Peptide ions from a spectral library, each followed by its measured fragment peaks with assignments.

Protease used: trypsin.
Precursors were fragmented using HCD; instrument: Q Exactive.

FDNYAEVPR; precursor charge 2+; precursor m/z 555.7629
84.045;11 Imm-E-18, 84.081;13, 86.097;58, 87.056;16 Imm-N
101.071;8, 102.055;10 Imm-E, 120.081;100 Imm-F, 129.102;15
136.075;23 Imm-Y, 143.117;29, 171.112;26, 173.092;10
175.118;26 y1, 187.107;10, 187.143;19, 215.138;9
217.097;9, 223.107;33, 235.107;23 a2, 242.149;22
250.117;12, 263.101;21 b2, 272.170;27 y2, 345.220;9
369.175;9, 371.238;18 y3, 377.144;16 b3, 500.280;27 y4
571.317;63 y5, 603.306;9, 696.375;31, 734.378;20 y6
771.443;36, 848.422;25 y7, 860.472;10, 870.509;9
895.411;15, 910.465;10, 941.549;15, 963.448;15 y8
Confidence: 99%